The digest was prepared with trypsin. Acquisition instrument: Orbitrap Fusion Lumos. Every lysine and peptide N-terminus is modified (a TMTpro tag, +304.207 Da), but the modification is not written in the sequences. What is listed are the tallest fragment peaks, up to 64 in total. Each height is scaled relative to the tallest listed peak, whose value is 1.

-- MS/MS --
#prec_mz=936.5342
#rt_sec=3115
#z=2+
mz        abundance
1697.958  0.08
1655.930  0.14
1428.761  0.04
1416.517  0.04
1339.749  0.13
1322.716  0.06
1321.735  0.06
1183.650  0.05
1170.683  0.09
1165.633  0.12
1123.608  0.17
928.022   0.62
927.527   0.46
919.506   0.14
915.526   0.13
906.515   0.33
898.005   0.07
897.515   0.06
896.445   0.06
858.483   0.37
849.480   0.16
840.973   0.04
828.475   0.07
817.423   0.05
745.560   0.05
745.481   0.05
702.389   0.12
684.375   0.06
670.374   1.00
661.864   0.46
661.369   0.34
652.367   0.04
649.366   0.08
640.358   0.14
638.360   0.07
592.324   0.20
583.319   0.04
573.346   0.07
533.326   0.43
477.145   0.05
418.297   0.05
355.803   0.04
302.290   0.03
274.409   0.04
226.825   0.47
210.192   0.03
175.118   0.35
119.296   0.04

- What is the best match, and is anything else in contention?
  LDPVIGRDEEIRR (0.99)

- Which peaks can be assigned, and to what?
  y11++ 670.374; prec-NH3++ 928.022; prec-H2O++ 927.527; y11-NH3++ 661.864; b2 533.326; y1 175.118; y11-H2O++ 661.369; b12++ 849.480; y11 1339.749; y5 702.389; b8 1170.683; b12 1697.958; PVIGRD internal 638.360; y4 573.346; y5-H2O 684.375; y11-NH3 1322.716; y11-H2O 1321.735; b1 418.297; y6 817.423; b12-NH3++ 840.973; b10 1428.761